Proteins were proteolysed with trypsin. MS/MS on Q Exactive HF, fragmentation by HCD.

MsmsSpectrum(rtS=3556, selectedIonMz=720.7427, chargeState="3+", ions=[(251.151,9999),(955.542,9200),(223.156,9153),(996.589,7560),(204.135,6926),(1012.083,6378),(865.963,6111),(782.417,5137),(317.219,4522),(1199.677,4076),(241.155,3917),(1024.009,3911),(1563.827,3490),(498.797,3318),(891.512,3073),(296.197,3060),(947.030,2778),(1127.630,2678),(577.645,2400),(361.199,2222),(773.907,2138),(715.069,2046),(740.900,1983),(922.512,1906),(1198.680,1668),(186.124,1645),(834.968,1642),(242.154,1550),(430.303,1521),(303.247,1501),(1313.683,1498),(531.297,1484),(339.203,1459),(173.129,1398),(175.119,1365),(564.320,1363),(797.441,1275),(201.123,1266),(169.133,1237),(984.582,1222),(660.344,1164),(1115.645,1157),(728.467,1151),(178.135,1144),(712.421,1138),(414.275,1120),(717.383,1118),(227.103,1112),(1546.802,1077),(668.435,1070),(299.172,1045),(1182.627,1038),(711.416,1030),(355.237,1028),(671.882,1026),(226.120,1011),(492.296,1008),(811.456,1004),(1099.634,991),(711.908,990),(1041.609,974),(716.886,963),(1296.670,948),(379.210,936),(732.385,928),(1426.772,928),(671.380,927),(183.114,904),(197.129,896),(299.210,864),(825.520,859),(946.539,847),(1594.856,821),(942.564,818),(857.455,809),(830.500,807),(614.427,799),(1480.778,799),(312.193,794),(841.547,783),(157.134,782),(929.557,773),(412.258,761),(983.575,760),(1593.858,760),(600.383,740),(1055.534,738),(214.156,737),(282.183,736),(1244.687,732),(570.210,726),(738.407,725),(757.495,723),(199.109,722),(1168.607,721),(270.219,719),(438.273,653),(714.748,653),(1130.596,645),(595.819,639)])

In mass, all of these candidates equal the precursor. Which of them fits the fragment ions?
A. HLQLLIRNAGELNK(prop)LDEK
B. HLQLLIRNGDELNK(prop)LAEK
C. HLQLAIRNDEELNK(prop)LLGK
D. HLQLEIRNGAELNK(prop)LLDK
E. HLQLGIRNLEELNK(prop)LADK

C = HLQLAIRNDEELNK(prop)LLGK. The number of matched b and y ions is 7 for A, 7 for B, 22 for C, 9 for D and 7 for E.

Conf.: 90%
Identified fragments:
mz,ion
186.124,y2-H2O
204.135,y2
223.156,a2
251.151,b2
299.172,int NK(prop)
299.210,y3-H2O
317.219,y3
355.237,int LQL
361.199,b3-H2O
379.210,b3
412.258,int LNK(prop)
430.303,y4
492.296,b4
531.297,b9++
595.819,b10++
614.427,y5
660.344,b11++
714.748,p-H2O+++
715.069,p-NH3+++
716.886,b12++
717.383,b12++ isotope
728.467,y6
773.907,b13++
834.968,y14++
841.547,y7
857.455,b14-NH3++
865.963,b14++
891.512,y15++
922.512,b15++
946.539,y16-H2O++
947.030,y16-NH3++
955.542,y16++
1012.083,y17++
1099.634,y9
1546.802,b13